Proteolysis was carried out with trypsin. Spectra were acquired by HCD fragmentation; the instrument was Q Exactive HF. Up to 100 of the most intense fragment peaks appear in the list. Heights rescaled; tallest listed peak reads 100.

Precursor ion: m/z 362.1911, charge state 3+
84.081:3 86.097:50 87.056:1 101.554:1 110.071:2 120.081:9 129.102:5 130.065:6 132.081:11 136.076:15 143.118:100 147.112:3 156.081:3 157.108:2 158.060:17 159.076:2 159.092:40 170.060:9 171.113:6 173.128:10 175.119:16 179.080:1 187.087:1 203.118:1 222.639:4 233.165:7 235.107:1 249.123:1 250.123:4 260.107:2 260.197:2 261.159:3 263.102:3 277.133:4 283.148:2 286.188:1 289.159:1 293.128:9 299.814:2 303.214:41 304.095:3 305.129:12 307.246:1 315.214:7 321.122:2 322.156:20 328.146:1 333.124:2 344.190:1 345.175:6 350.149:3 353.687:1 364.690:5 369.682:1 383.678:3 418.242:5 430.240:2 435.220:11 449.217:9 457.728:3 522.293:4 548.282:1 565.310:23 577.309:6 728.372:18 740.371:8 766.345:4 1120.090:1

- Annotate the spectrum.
  y1 (175.119) | y2 (303.214) | y3 (418.242) | y4 (565.310) | y5 (728.372) | y5^2 (364.690) | y6^2 (457.728) | b2 (171.113) | y1-18 (157.108) | y2-17 (286.188) | y4-17 (548.282) | y6-17^2 (449.217) | a2 (143.118) | internal FD-28 (235.107) | internal FD (263.102) | internal WY-28 (322.156) | internal WY (350.149) | immonium K-17 (84.081) | immonium L/I (86.097) | immonium F (120.081) | immonium Y (136.076) | immonium W (159.092)

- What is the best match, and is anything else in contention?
  1) GIWYFDKR [high]

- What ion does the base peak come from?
  Peak m/z 143.118 -> a2: the first 2 residues (GI), charge 1+, minus CO.